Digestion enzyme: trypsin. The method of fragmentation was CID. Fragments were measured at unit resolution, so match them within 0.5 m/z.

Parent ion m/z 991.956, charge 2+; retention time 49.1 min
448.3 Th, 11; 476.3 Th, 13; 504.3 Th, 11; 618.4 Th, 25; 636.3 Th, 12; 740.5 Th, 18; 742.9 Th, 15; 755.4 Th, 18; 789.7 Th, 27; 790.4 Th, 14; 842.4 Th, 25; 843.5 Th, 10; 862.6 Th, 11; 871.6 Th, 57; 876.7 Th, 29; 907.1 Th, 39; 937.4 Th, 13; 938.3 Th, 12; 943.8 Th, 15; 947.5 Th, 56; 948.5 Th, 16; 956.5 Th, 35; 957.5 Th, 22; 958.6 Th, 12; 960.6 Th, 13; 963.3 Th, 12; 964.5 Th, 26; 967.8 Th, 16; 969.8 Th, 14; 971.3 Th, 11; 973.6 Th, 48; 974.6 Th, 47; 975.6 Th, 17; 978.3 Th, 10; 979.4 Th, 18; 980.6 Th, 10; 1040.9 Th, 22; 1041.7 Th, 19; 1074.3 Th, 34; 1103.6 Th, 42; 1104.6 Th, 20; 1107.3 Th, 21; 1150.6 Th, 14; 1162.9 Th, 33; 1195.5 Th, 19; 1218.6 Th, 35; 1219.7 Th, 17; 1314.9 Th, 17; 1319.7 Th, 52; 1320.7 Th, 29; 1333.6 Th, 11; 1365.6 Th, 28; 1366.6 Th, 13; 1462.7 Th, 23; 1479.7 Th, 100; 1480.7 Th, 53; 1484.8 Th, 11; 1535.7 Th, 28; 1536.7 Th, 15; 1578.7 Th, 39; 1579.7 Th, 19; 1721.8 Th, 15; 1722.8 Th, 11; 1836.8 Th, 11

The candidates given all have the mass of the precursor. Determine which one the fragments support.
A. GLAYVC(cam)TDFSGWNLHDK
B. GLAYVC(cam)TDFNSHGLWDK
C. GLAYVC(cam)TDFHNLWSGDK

B, namely GLAYVC(cam)TDFNSHGLWDK. A count of matched b and y ions gives 14 for A, 20 for B and 14 for C.

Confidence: 99%
Fragment annotation: 448.3 (y_3+ +WDK); 618.4 (y_5+ +GL); 755.4 (y_6+ +H); 842.4 (y_7+ +S); 956.5 (y_8+ +N); 1103.6 (y_9+ +F); 1218.6 (y_10+ +D); 1319.7 (y_11+ +T); 1479.7 (y_12+ +C(cam)); 740.5 (y_12++); 1578.7 (y_13+ +V); 871.6 (y_14++ +Y); 907.1 (y_15++ +A); 504.3 (b_5+); 1365.6 (b_12+); 1535.7 (b_14+ +GL); 1721.8 (b_15+ +W); 1836.8 (b_16+ +D); 1462.7 (y_12-NH3+); 476.3 (a_5+); 636.3 (a_6+); 862.6 (y_14-H2O++ or b_8-H2O+); 843.5 (y_7+ iso1); 957.5 (y_8+ iso1); 1104.6 (y_9+ iso1); 1219.7 (y_10+ iso1); 1320.7 (y_11+ iso1); 1366.6 (b_12+ iso1); 1480.7 (y_12+ iso1); 1536.7 (b_14+ iso1); 1579.7 (y_13+ iso1); 1722.8 (b_15+ iso1)